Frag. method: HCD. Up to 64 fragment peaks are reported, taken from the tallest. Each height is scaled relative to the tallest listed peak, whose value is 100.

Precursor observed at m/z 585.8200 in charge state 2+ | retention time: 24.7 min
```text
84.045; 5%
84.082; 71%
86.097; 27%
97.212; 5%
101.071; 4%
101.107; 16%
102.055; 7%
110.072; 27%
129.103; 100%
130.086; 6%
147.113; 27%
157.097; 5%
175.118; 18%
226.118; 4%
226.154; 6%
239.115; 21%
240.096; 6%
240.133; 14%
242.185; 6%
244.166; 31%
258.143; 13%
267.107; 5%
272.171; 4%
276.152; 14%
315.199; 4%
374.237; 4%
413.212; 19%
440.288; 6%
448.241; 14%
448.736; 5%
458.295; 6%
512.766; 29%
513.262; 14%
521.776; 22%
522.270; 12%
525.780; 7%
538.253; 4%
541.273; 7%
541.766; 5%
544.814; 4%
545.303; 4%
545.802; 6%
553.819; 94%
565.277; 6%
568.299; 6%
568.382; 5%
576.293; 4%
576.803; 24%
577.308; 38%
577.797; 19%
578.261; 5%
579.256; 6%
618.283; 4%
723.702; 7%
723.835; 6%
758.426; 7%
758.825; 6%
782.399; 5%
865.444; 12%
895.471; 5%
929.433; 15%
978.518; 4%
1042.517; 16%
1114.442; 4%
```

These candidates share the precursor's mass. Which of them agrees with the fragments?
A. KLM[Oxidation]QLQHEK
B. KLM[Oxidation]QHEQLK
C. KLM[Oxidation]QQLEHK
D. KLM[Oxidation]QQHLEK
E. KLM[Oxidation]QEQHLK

A, that is, KLM[Oxidation]QLQHEK. Matched ions (b and y): 12 for A, 6 for B, 8 for C, 10 for D and 6 for E.

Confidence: high, 99%
Peak identities:
147.113  y1
276.152  y2
413.212  y3
541.273  y4
782.399  y6
929.433  y7
1042.517  y8
521.776  y8^2+
242.185  b2
758.426  b6
895.471  b7
448.241  b7^2+
512.766  b8^2+
129.103  y1-18
130.086  y1-17
258.143  y2-18
865.444  y7-64
513.262  y8-17^2+
101.107  a1
553.819  prec-64^2+
576.803  prec-18^2+
577.308  prec-17^2+
84.045  imm. E-18
84.082  imm. K-17
86.097  imm. L/I
101.071  imm. Q
102.055  imm. E
110.072  imm. H